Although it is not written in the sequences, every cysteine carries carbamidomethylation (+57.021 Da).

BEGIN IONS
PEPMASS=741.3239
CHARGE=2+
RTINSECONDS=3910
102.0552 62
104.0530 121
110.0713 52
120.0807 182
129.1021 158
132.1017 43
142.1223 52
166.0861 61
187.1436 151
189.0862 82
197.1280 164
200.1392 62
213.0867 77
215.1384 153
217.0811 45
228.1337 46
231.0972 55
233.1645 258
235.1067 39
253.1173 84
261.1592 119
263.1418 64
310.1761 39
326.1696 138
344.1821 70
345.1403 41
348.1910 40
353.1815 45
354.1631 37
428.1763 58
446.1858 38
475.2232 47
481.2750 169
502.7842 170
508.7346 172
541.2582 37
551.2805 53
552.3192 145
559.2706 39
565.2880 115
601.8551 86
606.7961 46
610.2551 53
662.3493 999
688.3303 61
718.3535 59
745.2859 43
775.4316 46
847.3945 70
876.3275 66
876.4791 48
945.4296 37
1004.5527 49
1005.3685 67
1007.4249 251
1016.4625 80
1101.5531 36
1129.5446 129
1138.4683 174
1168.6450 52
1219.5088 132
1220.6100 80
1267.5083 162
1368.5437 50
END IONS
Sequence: LTEMCERSPDML
Certainty: almost certain
Elemental formula: C59H100N16O22S3; Error: -1.9 ppm
Labelled peaks: 132.1017: y1 | 263.1418: y2 | 718.3535: y6 | 847.3945: y7 | 1138.4683: y9 | 1267.5083: y10 | 1368.5437: y11 | 215.1384: b2 | 344.1821: b3 | 475.2232: b4 | 1007.4249: b8 | 1219.5088: b10 | 610.2551: b10(2+) | 197.1280: b2-H2O | 326.1696: b3-H2O | 187.1436: a2 | 102.0552: imm(E) | 104.0530: imm(M)

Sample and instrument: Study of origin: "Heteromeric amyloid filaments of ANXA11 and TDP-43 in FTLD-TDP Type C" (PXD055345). Organism: Homo sapiens. Conditions of this sample: material: prefrontal cortex, sarkosyl-insoluble filament extract; clinical group: FTLD-TDP type C; extract: sarkosyl-insoluble, chymotrypsin digest; fraction: 1. enzyme=chymotrypsin. Fragmentation was carried out by HCD, with Q Exactive Plus as the instrument.